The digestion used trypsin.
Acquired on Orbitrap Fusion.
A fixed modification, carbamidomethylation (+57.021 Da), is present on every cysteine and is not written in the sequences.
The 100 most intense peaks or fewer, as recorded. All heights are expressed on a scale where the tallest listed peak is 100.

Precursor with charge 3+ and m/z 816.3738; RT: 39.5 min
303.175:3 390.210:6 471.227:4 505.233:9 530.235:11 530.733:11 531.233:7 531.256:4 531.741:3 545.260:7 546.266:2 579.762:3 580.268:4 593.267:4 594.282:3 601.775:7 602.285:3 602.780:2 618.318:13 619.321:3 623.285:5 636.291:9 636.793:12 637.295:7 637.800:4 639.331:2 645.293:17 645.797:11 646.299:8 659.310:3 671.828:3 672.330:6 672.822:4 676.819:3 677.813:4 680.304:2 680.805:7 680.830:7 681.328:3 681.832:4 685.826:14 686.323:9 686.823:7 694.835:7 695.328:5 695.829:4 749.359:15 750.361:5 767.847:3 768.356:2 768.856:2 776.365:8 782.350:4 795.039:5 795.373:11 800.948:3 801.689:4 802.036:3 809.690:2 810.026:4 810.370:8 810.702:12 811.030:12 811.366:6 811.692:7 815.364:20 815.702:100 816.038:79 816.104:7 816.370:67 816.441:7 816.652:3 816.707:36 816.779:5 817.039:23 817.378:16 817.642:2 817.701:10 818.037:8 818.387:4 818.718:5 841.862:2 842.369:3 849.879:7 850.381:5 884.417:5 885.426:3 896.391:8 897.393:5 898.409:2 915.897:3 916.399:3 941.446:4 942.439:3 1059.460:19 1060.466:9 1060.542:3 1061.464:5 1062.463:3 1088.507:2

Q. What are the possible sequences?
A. NIREDQQGFNSVYM[Oxidation]MLDSGAR (prob. 0.99)

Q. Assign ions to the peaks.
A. 303.175: y_3+ | 390.210: y_4+ | 505.233: y_5+ | 618.318: y_6+ | 749.359: y_7+ | 896.391: y_8+ | 1059.460: y_9+ | 530.235: y_9++ | 579.762: y_10++ | 623.285: y_11++ | 680.304: y_12++ | 782.350: y_14++ | 884.417: b_7+ | 941.446: b_8+ | 471.227: b_8++ | 1088.507: b_9+ | 601.775: b_10++ | 645.293: b_11++ | 694.835: b_12++ | 776.365: b_13++ | 849.879: b_14++ | 593.267: b_10-NH3++ | 636.291: b_11-H2O++ | 636.793: b_11-NH3++ | 685.826: b_12-H2O++ | 767.847: b_13-NH3++ | 795.039: p-CH4SO+++ | 810.370: p-H2O+++ | 816.370: p+++ | 530.733: y_9++ 13C | 531.233: y_9++ 13C2 | 580.268: y_10++ 13C | 619.321: y_6+ 13C | 637.295: b_11-NH3++ 13C | 637.800: b_11-NH3++ 13C2 | 645.797: b_11++ 13C | 646.299: b_11++ 13C2 | 686.323: b_12-H2O++ 13C | 686.823: b_12-H2O++ 13C2 | 750.361: y_7+ 13C | 795.373: p-CH4SO+++ 13C | 810.702: p-H2O+++ 13C | 811.030: p-H2O+++ 13C2 | 811.366: p-H2O+++ 13C3 | 816.707: p+++ 13C | 817.039: p+++ 13C2 | 817.378: p+++ 13C3 | 850.381: b_14++ 13C | 885.426: b_7+ 13C | 897.393: y_8+ 13C | 1060.466: y_9+ 13C | 1061.464: y_9+ 13C2 | 1062.463: y_9+ 13C3

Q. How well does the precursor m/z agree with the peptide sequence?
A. That is an error of -0.4 ppm, since the calculated m/z is 816.3741.

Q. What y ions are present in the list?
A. y3, y4, y5, y6, y7, y8, y9, y10, y11, y12 and y14.

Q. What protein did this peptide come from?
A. DNA-directed RNA polymerase subunit beta' (rpoC, A0AA94F5X4, Flavobacterium columnare), residues 718 to 738 (other genes whose proteins hold it: 1).

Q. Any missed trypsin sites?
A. n = 1; after R3.